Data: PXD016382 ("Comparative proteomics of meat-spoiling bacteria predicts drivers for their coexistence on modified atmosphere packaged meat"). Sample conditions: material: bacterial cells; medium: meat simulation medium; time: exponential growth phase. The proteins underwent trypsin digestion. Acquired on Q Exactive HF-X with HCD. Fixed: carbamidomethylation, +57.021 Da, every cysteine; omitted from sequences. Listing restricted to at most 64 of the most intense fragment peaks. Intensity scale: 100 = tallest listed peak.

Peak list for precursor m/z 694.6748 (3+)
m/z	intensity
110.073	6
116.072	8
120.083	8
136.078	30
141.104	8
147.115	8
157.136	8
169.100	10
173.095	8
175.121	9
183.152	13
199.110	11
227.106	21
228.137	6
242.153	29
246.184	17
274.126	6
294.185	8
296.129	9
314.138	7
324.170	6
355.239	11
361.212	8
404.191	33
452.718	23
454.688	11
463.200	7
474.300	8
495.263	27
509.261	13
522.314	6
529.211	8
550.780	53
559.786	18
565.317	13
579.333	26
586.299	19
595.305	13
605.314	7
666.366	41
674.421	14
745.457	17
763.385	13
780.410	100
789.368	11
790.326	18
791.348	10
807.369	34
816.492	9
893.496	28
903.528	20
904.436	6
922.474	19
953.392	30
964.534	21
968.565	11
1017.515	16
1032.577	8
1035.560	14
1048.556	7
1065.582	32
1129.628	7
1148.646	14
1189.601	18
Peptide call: FDHEFNYPESAASIIDVK, high, 99%
Mods: none
Elemental formula: C95H136N22O31
Calculated monoisotopic mass: 2080.9742 Da
Error: +13.6 ppm
Share of listed intensity explained: 23%
Backbone bonds with an ion: 12 of 17
Explained peaks: b(7) = 953.39; Y immonium = 136.08; y(9) = 903.53; b(6) = 790.33; y(7) = 745.46; y(2) = 246.18; y(6) = 674.42; y(11)^2 = 565.32; int(PES-H2O) = 296.13; y(8) = 816.49; b(4) = 529.21; F immonium = 120.08; y(1) = 147.12; y(4) = 474.30; y(10) = 1032.58; y(3) = 361.21; y(11) = 1129.63; int(PES) = 314.14; H immonium = 110.07